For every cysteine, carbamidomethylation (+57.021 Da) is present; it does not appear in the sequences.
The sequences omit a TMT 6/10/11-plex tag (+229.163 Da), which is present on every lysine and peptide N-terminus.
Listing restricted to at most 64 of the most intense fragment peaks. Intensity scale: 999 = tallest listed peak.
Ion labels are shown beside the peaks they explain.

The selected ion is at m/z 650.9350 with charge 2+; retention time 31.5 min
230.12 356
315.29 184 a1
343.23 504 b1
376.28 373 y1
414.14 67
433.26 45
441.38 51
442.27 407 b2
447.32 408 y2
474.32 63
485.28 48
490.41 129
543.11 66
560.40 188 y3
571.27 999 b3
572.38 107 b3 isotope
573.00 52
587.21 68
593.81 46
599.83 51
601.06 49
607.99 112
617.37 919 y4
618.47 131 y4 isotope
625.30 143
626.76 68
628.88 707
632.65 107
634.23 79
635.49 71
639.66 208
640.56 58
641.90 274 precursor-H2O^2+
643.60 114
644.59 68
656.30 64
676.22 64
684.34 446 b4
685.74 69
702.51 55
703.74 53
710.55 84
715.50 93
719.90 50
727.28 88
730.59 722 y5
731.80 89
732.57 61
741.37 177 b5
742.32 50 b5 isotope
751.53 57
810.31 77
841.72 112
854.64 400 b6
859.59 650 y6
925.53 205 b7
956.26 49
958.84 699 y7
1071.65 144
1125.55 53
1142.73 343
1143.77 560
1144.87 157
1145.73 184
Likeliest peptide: LVEIGLAK (near certain, 99%)
Calculated mass: 1299.8532 Da | Precursor error: +1.8 ppm | Explained intensity: 60% | Bond coverage: 7 of 7 | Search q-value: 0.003 | Source protein: Eukaryotic translation initiation factor 1 (EIF1, P41567) | Protein's organism: Homo sapiens | Cleavage: one end was not made by the enzyme | Residues whose order the peaks leave open: none

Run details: Sample origin: Homo sapiens. Sample conditions: material: cell line lysate. Protease: trypsin. Mass spectrometer: Orbitrap Fusion. Fragmentation method: CID. Low-resolution MS/MS; allow 0.5 m/z on fragment masses.